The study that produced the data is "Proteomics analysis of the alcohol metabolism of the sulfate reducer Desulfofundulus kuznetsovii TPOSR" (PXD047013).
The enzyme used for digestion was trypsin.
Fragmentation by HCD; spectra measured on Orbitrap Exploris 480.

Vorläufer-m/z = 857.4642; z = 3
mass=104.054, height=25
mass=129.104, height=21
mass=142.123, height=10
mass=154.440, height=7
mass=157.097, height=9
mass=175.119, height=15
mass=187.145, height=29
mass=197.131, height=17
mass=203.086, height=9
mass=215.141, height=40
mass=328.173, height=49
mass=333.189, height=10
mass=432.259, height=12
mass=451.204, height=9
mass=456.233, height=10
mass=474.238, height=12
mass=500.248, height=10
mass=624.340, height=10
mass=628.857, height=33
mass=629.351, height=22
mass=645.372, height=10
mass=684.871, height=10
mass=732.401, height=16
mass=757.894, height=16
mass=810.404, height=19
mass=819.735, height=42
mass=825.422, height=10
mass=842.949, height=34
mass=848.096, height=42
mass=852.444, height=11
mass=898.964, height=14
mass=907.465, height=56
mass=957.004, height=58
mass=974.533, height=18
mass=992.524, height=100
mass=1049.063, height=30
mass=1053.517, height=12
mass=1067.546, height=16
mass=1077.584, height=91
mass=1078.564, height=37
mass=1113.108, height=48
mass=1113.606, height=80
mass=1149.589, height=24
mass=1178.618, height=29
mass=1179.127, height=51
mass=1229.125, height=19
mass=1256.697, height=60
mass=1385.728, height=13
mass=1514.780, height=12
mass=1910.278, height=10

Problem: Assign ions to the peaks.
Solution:
- Imm-M, 104.054
- y1, 175.119
- a2, 187.145
- b2-H2O, 197.131
- MA internal, 203.086
- b2, 215.141
- b3-H2O, 328.173
- y3, 333.189
- y4, 432.259
- b5-H2O, 456.233
- b5, 474.238
- y12 2+, 628.857
- y6, 645.372
- y13-NH3 2+, 684.871
- y7, 732.401
- y14 2+, 757.894
- y16 2+, 842.949
- y17-NH3 2+, 898.964
- y17 2+, 907.465
- y18 2+, 957.004
- y9, 974.533
- y19 2+, 992.524
- y20 2+, 1049.063
- y21 2+, 1077.584
- y22 2+, 1113.108
- y22 2+ 13C, 1113.606
- y23 2+, 1178.618
- y23 2+ 13C, 1179.127
- y24 2+, 1229.125
- y12, 1256.697
- y13, 1385.728
- y14, 1514.780

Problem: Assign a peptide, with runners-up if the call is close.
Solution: LTMAGLAVEGLEEPGKEISNVVTGR (0.90)